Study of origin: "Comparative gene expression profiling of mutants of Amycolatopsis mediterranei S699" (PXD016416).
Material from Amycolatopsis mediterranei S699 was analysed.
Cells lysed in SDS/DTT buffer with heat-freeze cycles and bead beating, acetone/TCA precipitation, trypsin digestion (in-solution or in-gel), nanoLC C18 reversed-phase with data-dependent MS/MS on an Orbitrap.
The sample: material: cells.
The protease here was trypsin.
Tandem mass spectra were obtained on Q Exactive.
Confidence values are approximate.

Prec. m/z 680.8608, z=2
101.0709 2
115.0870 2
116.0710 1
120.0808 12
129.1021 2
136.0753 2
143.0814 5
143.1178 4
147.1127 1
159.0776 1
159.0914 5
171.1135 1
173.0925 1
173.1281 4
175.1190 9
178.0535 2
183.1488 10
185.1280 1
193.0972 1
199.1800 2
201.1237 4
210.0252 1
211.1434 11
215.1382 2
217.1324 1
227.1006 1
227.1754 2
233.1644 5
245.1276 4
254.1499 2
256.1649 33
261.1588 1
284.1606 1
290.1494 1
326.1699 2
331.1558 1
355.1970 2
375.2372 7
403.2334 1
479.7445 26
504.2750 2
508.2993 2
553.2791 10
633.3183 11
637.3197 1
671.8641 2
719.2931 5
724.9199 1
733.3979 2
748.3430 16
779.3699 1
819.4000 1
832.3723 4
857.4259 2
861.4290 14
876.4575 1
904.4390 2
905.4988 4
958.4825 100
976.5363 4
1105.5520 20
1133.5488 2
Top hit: AAIFPIDEETVR
Probability correct: 0.99
Modifications: none
Molecular formula: C61H97N15O20
Error: +2.7 ppm
Matched intensity: 81%
Protein match: Aconitate hydratase A (RAM_25225, A0A9R0NZK6)
Species: Amycolatopsis mediterranei
Neutral mass: 1359.707 Da
Cleavage: one end was not made by the enzyme
Residues whose order the peaks leave open: T10-V11
Ions assigned: 115.0870 a2; 120.0808 immonium F; 143.0814 b2; 173.1281 internal TV-CO; 175.1190 y1; 183.1488 internal PI-CO; 185.1280 internal AI; 201.1237 internal TV; 211.1434 internal PI; 217.1324 internal FP-CO; 233.1644 internal IF-CO; 245.1276 internal FP; 256.1649 b3; 261.1588 internal IF; 326.1699 internal PID; 375.2372 y3; 403.2334 b4; 479.7445 y8^2+; 504.2750 y4; 553.2791 y9^2+; 633.3183 y5; 748.3430 y6; 861.4290 y7; 958.4825 y8; 1105.5520 y9